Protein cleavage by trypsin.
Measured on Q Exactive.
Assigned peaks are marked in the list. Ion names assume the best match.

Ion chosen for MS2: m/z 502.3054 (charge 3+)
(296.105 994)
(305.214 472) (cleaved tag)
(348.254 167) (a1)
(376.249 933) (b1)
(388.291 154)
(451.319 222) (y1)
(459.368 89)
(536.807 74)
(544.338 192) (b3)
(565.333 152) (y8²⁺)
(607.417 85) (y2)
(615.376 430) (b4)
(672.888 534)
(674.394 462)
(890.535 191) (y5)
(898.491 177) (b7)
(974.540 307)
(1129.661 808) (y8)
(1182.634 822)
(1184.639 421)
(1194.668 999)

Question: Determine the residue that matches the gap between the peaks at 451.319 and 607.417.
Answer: The gap comes to 156.098. The residue that fits is arginine (R), residue mass 156.101.

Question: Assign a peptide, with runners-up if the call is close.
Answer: (tmtpro)-APAAPADRK(tmtpro) (high)